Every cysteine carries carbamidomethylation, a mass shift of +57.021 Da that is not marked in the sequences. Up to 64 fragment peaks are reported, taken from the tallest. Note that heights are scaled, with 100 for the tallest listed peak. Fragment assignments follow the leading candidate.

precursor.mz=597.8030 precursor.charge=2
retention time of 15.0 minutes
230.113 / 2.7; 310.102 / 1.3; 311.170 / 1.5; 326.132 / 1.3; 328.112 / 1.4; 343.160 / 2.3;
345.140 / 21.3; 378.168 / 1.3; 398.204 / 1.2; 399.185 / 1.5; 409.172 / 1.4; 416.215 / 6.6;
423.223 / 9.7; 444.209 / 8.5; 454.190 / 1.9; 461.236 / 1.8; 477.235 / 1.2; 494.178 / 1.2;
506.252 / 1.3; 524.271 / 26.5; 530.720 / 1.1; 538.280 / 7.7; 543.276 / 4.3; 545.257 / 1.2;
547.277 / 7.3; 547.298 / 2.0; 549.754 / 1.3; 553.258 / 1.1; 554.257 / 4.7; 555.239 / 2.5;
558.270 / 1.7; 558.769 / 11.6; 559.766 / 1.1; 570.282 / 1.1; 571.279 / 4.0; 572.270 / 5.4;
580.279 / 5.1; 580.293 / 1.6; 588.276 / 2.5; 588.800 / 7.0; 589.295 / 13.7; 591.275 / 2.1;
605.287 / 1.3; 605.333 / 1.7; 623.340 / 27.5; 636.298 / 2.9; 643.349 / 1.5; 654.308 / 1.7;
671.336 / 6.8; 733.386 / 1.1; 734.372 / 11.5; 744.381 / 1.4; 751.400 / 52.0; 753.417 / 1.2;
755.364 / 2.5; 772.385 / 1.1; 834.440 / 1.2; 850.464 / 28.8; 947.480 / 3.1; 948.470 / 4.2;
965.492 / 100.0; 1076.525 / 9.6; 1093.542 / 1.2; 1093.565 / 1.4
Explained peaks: 423.223 y3 | 524.271 y4 | 623.340 y5 | 751.400 y6 | 850.464 y7 | 965.492 y8 | 1093.542 y9 | 547.277 y9++ | 230.113 b2 | 345.140 b3 | 444.209 b4 | 572.270 b5 | 671.336 b6 | 772.385 b7 | 605.333 y5-H2O | 733.386 y6-H2O | 734.372 y6-NH3 | 947.480 y8-H2O | 948.470 y8-NH3 | 1076.525 y9-NH3 | 538.280 y9-H2O++ | 328.112 b3-NH3 | 554.257 b5-H2O | 555.239 b5-NH3 | 654.308 b6-NH3 | 755.364 b7-NH3 | 416.215 a4 | 588.800 parent-H2O++ | 589.295 parent-NH3++ | 343.160 int(QDV) | 378.168 int(TFE) | 477.235 int(VTFE)
Best candidate: TQDVQVTFEK (high)
PTMs: none
Molecular formula: C52H83N13O19
Calculated mass: 1193.5928 Da
Precursor error: -1.1 ppm
Share of listed intensity explained: 85%
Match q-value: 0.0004
From protein: RRM domain-containing protein (DAPK24_009520, A0AAV5R013)
Location: 40-49
Taxon: Pichia kluyveri

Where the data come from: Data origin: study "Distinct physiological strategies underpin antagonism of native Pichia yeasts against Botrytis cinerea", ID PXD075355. The study covers Pichia kudriavzevii and Pichia kluyveri. Cleaved with trypsin. Instrument = timsTOF Pro.